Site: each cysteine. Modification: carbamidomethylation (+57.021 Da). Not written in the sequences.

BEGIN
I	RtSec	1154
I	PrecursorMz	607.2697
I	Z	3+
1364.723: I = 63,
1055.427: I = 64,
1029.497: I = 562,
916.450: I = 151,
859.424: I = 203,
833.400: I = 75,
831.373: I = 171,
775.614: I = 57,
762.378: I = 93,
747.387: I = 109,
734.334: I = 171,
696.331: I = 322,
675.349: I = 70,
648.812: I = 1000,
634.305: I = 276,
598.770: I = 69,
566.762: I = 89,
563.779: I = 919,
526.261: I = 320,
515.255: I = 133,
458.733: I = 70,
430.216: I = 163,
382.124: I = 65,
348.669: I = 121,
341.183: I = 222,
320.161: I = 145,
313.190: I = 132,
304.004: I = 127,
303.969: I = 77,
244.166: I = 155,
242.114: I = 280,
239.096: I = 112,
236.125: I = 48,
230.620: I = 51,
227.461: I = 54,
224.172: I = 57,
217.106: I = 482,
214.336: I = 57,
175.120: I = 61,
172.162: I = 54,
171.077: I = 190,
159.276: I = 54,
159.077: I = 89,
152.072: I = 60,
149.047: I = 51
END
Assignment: ASNDASHSDTSISSSEPK 90%
Modifications: none | Precursor error: +0.3 ppm | Share of listed intensity explained: 11% | Cleavages seen: 5 of 17 | Taxon: Bos taurus | Measured neutral mass: 1818.787 Da
Fragment ions:
b2	159.077
y4++	230.620
y2	244.166
y6	634.305
y7	747.387
y16++	831.373

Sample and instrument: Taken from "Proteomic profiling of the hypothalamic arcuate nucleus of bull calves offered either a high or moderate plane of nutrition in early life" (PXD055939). Taxonomy: Bos taurus. The peptides come from proteins digested with trypsin. Instrument: Q Exactive HF, HCD.